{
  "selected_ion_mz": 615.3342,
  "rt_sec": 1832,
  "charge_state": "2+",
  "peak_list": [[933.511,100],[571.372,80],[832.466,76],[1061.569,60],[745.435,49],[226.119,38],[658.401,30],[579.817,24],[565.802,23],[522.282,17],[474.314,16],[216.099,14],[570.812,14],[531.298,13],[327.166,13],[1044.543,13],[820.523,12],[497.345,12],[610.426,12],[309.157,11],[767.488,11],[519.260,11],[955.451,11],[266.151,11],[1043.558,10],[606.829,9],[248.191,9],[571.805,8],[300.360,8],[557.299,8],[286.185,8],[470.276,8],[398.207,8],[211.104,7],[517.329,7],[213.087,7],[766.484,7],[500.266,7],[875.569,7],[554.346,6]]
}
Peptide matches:
* APQTSSSPPPVR(+6) (firm)
Chemical formula: C46[13C]6H86N16O18; Monoisotopic mass: 1228.6507 Da; Explained intensity: 74%; Cleavages seen: 8 of 11; From protein: Serine/arginine repetitive matrix protein 1 (SRRM1, Q8IYB3); Position in protein: 690-701; Measured neutral mass: 1228.654 Da
Peak annotations:
226.119,internal PQ
309.157,internal PQT-H2O
327.166,internal PQT
398.207,b4
474.314,y4
522.282,y10-H2O(2+)
531.298,y10(2+)
554.346,y5-NH3
570.812,y11-H2O(2+)
571.372,y5
579.817,y11(2+)
606.829,precursor-NH3(2+)
658.401,y6
745.435,y7
832.466,y8
933.511,y9
1043.558,y10-H2O
1044.543,y10-NH3
1061.569,y10

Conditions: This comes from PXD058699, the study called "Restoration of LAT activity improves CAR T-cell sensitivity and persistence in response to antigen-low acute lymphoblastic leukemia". The sample was sourced from Homo sapiens. Sample details: strain: Jurkat (CD22BBz CAR clone) co-incubated with NALM6; material: cells; time: 15 min co-incubation; extract: phosphopeptides (TiO2 and Fe-NTA enrichment); fraction: high pH fraction 11. The proteins were cleaved with trypsin. Precursors were fragmented using HCD; instrument: Q Exactive HF-X.